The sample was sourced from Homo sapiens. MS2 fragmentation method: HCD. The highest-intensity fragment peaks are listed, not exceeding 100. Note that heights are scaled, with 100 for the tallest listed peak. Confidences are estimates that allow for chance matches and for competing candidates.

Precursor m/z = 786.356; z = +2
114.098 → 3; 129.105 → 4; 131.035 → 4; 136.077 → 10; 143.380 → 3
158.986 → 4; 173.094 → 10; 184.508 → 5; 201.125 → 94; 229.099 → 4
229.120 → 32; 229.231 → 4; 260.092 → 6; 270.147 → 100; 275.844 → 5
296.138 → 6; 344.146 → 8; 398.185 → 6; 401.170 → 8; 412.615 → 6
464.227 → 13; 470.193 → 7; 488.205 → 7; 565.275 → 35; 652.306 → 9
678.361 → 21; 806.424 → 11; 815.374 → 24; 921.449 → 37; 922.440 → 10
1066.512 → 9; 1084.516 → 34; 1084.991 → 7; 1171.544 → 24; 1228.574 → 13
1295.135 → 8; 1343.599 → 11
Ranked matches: {"DLDGSYDQLTGHPPG": "99%"}
PTMs: none
Formula: C67H98N18O26
Share of listed intensity explained: 82%
Cleavages seen: 11 of 14
Source protein: A-type potassium channel modulatory protein KCNIP2 (KCNIP2, Q9NS61)
Residues: 15-29
Taxon: Homo sapiens
Observed mass: 1570.697 Da
Identified fragments:
  136.077 imm(Y)
  173.094 y2
  201.125 a2
  229.120 b2
  260.092 internal DGS
  270.147 y3
  296.138 internal TGH
  344.146 b3
  401.170 b4
  464.227 y5
  470.193 b5-H2O
  488.205 b5
  565.275 y6
  678.361 y7
  806.424 y8
  921.449 y9
  1066.512 y10-H2O
  1084.516 y10
  1171.544 y11
  1228.574 y12
  1343.599 y13